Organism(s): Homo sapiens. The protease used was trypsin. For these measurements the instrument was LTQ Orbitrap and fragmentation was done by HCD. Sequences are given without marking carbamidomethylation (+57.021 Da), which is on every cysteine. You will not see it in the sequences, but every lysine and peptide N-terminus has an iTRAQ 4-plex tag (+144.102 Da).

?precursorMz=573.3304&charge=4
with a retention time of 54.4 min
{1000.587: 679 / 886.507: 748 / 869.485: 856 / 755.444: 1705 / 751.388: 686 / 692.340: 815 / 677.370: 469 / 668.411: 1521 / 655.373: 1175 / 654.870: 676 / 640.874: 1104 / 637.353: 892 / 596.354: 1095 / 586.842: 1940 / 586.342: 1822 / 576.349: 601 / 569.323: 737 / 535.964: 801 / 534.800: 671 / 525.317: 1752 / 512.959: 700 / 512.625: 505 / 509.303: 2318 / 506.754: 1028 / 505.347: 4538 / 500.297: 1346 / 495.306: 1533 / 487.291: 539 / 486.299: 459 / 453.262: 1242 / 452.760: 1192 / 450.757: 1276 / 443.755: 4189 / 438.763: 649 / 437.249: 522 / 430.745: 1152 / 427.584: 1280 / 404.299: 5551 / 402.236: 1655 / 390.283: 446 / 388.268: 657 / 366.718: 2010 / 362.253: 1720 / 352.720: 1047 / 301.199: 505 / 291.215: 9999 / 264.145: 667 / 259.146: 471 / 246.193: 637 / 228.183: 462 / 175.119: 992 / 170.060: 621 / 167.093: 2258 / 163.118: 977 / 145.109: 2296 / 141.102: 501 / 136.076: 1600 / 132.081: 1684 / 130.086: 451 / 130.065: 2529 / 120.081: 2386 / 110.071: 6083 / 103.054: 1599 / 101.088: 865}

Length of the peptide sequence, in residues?
Peptide length = 16 residues.

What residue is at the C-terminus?
Lysine, i.e. K.

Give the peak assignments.
y1 291.215 | y2 404.299 | y3 505.347 | y4 668.411 | y5 755.444 | y6 869.485 | y10^2+ 637.353 | b3^2+ 366.718 | b4^2+ 402.236 | b5^2+ 452.760 | b6^2+ 509.303 | b8^2+ 586.342 | b9^2+ 654.870 | b11^3+ 512.625 | b5-H2O 886.507 | b5-H2O^2+ 443.755 | b6-H2O^2+ 500.297 | imm(H) 110.071 | imm(Y) 136.076 | intact tag 145.109 | b5^2+ isotope 453.262 | b11^3+ isotope 512.959 | b8^2+ isotope 586.842

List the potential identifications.
WKEATIPGHLNSYTIK
P(correct): 0.99
Alternatives: n/a

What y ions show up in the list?
y1, y2, y3, y4, y5, y6 and y10.

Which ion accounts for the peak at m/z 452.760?
The annotation at m/z 452.760 is b5^2+, which stands for the first 5 residues (WKEAT), charge 2+.

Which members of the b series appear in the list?
b3, b4, b5, b6, b8, b9 and b11.